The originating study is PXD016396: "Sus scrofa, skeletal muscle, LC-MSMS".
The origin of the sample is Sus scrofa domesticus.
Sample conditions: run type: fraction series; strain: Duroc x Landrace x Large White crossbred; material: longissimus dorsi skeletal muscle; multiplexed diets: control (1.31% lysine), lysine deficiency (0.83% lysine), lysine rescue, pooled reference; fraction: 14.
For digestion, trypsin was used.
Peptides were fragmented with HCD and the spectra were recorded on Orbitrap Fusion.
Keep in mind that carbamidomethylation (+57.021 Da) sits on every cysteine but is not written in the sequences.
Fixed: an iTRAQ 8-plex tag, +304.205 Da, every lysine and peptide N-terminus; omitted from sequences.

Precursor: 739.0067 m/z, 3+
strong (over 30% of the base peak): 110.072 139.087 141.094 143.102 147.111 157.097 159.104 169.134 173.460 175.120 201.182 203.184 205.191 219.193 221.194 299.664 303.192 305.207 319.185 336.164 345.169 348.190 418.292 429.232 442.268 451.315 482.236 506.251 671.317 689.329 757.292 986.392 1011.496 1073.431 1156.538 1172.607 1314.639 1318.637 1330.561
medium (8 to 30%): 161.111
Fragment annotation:
ion	m/z
immonium H	110.072
int VG	157.097
y1	175.120
b3-H2O(2+)	336.164
b3(2+)	345.169
b1	442.268
y4	482.236
b7-H2O(2+)	506.251
b3-H2O	671.317
b3	689.329
y6	757.292
y8	986.392
b7-H2O	1011.496
y9	1073.431
y12	1330.561
Best hit: HCSPVGSLSTQCDSYGR [very strong]
Monoisotopic mass: 2214.0101 Da; Share of listed intensity explained: 43%; Bonds covered: 8 of 16; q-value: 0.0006; Neutral mass: 2213.998 Da; Cleavage: one end was not made by the enzyme; Residues the ladder does not order: C2-S3, P4-V5, G6-L8, T10-Q11, C12-D13, S14-G16